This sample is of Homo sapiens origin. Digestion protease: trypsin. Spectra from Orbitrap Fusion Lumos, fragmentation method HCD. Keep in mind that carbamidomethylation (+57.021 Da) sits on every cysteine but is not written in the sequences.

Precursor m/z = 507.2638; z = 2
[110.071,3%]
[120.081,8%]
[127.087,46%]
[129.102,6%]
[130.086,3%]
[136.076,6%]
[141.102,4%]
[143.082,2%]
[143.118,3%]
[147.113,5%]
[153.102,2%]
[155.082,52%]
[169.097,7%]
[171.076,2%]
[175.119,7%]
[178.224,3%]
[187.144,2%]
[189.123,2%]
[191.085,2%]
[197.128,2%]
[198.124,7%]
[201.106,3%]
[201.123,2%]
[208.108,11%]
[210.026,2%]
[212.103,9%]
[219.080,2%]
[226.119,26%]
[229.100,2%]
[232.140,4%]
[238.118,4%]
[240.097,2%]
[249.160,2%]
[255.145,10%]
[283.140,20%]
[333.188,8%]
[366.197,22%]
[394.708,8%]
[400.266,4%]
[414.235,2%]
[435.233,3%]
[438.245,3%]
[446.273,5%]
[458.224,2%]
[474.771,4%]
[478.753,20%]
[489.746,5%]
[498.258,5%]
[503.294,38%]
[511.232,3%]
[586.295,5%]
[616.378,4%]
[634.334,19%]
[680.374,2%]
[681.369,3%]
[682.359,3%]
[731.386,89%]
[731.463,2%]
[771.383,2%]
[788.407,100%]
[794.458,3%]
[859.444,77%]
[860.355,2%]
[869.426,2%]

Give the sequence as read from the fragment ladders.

Precursor at m/z 507.2638 and 2+, hence neutral mass 1012.513 Da.

y ladder as read from the C-terminus, with water plus a proton (19.018) as the base:
y1 175.119: +156.101 = R
y2 232.140: +57.021 = G
y3 333.188: +101.048 = T
y4 446.273: +113.085 = L/I
y5 503.294: +57.021 = G
y6 634.334: +131.040 = M
y7 731.386: +97.052 = P
y8 788.407: +57.021 = G
y9 859.444: +71.037 = A
Taking the last y ion from MH+ leaves 154.08 = a gap that may be G + P (this step gives no order)

In the b series, reading runs from the N-terminus and begins at a proton (1.007):
b2 155.082: +154.075 = a gap that may be G + P (this step gives no order)
b3 226.119: +71.037 = A
b4 283.140: +57.021 = G
b6 511.232: +228.092 = a gap that may be D + L/I, or E + V, or M + P, or N + N (this step gives no order)

Reading, N- to C-terminus: [gap 154.075]AGPMGLTGR (unresolved stretches are given as masses). Read L as L or I.

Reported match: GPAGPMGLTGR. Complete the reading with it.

154.075 = GP (calculated 154.074)
The whole peptide comes to 1012.512 Da, against 1012.513 measured.

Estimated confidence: very high, 99%
Peak labels: 127.09: a2+; 141.10: int PA-CO; 155.08: b2+; 169.10: int PA; 175.12: y1+; 198.12: a3+; 201.11: int PM-CO; 208.11: b3-H2O+; 226.12: b3+; 229.10: int PM; 232.14: y2+; 255.15: a4+; 283.14: b4+; 333.19: y3+; 366.20: y7++; 394.71: y8++; 446.27: y4+; 478.75: y10++; 498.26: parent-H2O++; 503.29: y5+; 511.23: b6+; 634.33: y6+; 731.39: y7+; 771.38: y8-NH3+; 788.41: y8+; 859.44: y9+